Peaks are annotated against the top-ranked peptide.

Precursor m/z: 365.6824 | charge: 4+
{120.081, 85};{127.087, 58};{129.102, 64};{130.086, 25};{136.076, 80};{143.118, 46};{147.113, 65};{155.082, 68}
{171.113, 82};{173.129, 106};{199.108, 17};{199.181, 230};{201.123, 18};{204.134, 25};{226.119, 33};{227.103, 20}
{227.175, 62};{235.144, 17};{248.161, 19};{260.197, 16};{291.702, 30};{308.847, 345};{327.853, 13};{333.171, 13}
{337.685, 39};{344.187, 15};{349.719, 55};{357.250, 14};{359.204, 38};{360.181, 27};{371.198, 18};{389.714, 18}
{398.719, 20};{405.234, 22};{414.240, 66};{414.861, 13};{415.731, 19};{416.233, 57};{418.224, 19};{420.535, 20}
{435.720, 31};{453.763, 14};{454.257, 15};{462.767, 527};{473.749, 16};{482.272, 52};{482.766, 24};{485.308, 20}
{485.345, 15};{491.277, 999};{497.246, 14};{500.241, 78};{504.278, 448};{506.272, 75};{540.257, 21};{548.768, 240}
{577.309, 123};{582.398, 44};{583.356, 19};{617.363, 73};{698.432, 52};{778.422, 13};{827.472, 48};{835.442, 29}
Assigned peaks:
371.198 y5++
435.720 y6++ +E
500.241 y7++ +E
548.768 y8++ +P
420.535 y9+++ +Y
201.123 b2+ +TV
540.257 y8-NH3++
173.129 a2+
136.076 Y immonium
What it could be:
- TVYPEEHSRWR [0.90]
Explained intensity: 12%; Observed mass: 1458.700 Da; Order not shown by the fragments: T1-V2, H7-R11

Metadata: The sample: run type: standard. Ion dissociation was performed by HCD. These are synthetic peptides, not a digest.